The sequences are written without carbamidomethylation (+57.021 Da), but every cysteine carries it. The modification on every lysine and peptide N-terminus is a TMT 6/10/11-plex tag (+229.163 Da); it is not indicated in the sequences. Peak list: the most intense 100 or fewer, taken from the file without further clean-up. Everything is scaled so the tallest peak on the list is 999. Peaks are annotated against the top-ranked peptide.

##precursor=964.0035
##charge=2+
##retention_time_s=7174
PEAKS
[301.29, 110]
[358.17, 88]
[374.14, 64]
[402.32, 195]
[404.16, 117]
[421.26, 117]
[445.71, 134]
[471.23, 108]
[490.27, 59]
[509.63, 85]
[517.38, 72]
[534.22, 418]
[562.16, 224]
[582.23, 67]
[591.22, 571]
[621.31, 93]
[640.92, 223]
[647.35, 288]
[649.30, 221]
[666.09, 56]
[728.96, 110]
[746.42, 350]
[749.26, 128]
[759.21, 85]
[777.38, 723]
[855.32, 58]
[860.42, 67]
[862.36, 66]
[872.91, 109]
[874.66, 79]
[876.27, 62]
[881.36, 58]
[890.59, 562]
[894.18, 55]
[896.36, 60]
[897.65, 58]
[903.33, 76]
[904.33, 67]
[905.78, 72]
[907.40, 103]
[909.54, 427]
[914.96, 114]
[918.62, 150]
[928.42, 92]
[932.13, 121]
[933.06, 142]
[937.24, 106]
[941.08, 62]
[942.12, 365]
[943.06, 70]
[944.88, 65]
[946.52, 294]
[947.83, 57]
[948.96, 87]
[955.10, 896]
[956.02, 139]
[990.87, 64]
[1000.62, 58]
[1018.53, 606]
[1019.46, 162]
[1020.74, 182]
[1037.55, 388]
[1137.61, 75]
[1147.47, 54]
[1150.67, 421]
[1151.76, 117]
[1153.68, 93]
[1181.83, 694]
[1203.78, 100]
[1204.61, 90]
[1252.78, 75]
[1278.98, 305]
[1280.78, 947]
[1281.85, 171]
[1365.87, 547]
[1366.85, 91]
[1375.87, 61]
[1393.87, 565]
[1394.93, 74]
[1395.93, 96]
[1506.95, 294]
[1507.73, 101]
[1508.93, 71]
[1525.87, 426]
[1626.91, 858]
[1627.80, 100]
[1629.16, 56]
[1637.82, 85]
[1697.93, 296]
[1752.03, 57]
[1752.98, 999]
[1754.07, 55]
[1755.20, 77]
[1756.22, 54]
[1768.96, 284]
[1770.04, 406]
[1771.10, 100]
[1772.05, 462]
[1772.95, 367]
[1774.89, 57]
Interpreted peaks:
mz,ion
301.29,b1
402.32,b2
404.16,y3-NH3
421.26,y3
517.38,y4-NH3
534.22,y4 or a3
562.16,b3
621.31,a4
647.35,y5
649.30,b4
746.42,y6
777.38,b5
890.59,b6
909.54,y7
955.10,prec-H2O++
1000.62,b7-H2O
1018.53,b7
1019.46,b7 M+1
1037.55,y8
1150.67,y9
1151.76,y9 M+1
1153.68,a8
1181.83,b8
1252.78,a9
1278.98,y10
1280.78,b9
1281.85,b9 M+1
1365.87,y11
1366.85,y11 M+1
1375.87,b10-H2O
1393.87,b10
1394.93,b10 M+1
1506.95,b11
1525.87,y12
1626.91,y13
1627.80,y13 M+1
1637.82,b12
1752.98,b13
1754.07,b13 M+1
Best candidate: ATCSQLQYVILMDR
Estimated confidence: almost certain
Runners-up: n/a
Modifications: only the fixed ones; Elemental formula: C80[13C]4H140N21[15N]O25S2; Neutral mass: 1925.992 Da

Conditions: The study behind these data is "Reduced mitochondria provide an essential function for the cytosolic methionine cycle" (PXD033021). Sample from Paratrimastix pyriformis. Recorded for this sample: material: cells; tmt channels: differential centrifugation subcellular fractions (LOPIT). Proteins were cut into peptides with trypsin. MS instrument: Orbitrap Fusion | fragmentation: CID. Fragment m/z values are accurate only to about 0.5.